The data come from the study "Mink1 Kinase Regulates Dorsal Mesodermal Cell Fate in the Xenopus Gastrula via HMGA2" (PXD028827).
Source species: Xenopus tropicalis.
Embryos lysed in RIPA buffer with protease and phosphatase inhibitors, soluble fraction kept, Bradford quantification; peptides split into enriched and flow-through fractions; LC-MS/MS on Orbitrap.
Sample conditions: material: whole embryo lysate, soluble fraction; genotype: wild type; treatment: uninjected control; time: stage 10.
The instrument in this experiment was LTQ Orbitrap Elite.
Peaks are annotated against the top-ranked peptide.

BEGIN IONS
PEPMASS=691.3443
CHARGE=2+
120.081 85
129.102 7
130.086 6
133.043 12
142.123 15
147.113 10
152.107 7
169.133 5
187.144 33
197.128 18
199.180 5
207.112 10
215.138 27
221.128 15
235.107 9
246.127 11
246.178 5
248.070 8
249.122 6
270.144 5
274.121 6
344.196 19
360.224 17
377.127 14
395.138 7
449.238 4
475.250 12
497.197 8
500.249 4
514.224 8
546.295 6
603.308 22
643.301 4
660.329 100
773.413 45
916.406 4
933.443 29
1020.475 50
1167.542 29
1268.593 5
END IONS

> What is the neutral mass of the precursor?
By the relation M = (m/z − 1.00728) × 2, M is 1380.674 Da.

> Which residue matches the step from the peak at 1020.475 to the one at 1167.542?
The separation is 147.067, consistent with phenylalanine (F) at residue mass 147.068.

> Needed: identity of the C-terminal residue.
Lysine (K)

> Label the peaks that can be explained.
imm F = 120.08 | y(1)-H2O = 129.10 | y(1)-NH3 = 130.09 | imm C(cam) = 133.04 | y(1) = 147.11 | a(2) = 187.14 | b(2)-H2O = 197.13 | int(FS-CO) = 207.11 | b(2) = 215.14 | int(TF-CO) = 221.13 | int(FS) = 235.11 | int(C[Carbamidomethyl]L-CO) = 246.13 | y(2) = 246.18 | int(SC[Carbamidomethyl]) = 248.07 | int(TF) = 249.12 | int(C[Carbamidomethyl]L) = 274.12 | b(3)-H2O = 344.20 | y(3) = 360.22 | int(FSC[Carbamidomethyl]-H2O) = 377.13 | int(FSC[Carbamidomethyl]) = 395.14 | b(4) = 449.24 | y(4) = 475.25 | y(6) = 603.31 | y(7)-NH3 = 643.30 | y(7) = 660.33 | y(8) = 773.41 | y(9) = 933.44 | y(10) = 1020.48 | y(11) = 1167.54 | y(12) = 1268.59

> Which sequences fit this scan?
LTFSC[Carbamidomethyl]LGGADNVK, 99%